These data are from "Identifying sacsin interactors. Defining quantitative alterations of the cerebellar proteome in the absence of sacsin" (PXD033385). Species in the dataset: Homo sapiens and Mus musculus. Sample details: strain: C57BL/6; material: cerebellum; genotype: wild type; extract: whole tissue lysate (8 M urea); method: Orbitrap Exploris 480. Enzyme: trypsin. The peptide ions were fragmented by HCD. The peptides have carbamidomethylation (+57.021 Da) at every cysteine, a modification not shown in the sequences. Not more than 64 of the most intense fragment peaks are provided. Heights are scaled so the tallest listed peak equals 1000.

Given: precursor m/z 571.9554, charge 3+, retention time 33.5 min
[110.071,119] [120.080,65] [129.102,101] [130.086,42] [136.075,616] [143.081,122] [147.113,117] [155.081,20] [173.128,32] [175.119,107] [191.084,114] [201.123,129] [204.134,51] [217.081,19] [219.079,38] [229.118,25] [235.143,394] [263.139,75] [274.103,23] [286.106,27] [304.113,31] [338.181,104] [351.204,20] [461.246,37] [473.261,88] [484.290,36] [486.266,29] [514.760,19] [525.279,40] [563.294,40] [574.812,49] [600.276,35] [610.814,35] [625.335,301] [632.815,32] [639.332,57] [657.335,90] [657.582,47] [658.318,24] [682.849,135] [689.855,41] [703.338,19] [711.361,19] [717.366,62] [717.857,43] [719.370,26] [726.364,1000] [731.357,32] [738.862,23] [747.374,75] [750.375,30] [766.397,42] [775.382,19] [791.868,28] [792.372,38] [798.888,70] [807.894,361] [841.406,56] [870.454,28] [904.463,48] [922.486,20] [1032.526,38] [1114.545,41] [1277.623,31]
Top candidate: VYSDTVQGQLREYR [0.99]
Modified residues: none
Formula: C74H116N22O25
Precursor mass error: -2.2 ppm
Explained intensity: 66%
Backbone bonds with an ion: 9 of 13
Residues the ladder does not order: G8-E12
Labelled peaks: y1 = 175.119, y2 = 338.181, y7++ = 461.246, y8++ = 525.279, y9++ = 574.812, y10++ = 625.335, y11++ = 682.849, y12++ = 726.364, y13++ = 807.894, b2 = 263.139, y7-NH3 = 904.463, y8-NH3 = 1032.526, y12-H2O++ = 717.366, y12-NH3++ = 717.857, y13-H2O++ = 798.888, a2 = 235.143, int. TV-CO = 173.128, int. TV = 201.123, int. DT = 217.081, int. SDT-H2O = 286.106, int. SDT = 304.113, immonium Y = 136.075